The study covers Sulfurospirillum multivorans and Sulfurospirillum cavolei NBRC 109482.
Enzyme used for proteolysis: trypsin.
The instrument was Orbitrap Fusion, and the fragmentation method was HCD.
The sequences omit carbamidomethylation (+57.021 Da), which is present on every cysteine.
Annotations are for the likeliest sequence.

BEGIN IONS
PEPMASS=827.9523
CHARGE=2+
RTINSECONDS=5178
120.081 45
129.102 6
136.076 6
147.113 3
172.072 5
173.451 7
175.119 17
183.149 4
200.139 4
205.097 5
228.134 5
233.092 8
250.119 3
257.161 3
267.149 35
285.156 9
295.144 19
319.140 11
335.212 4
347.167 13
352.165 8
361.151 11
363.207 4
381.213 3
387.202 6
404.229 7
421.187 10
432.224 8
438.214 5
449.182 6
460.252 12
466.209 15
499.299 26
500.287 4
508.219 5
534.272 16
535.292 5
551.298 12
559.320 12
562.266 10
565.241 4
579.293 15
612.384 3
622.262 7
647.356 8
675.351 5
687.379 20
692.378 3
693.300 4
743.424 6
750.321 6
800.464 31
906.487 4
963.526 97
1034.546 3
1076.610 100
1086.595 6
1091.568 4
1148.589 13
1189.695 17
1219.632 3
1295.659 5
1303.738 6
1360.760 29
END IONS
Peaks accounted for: 175.119 y1 | 347.167 y3 | 460.252 y4 | 559.320 y5 | 687.379 y6 | 800.464 y7 | 963.526 y8 | 1076.610 y9 | 1189.695 y10 | 1303.738 y11 | 1360.760 y12 | 295.144 b2 | 352.165 b3 | 466.209 b4 | 579.293 b5 | 692.378 b6 | 449.182 b4-17 | 562.266 b5-17 | 675.351 b6-17 | 267.149 a2 | 438.214 a4 | 551.298 a5 | 172.072 internal GN | 200.139 internal NI-28 | 205.097 internal FG | 228.134 internal NI | 285.156 internal GNI | 319.140 internal FGN | 432.224 internal FGNI | 120.081 F immonium | 136.076 Y immonium
Call: FFGNIIYLQVLGDR
ID confidence: secure
Next best: none
Modifications: none
Precursor mass error: +1.3 ppm
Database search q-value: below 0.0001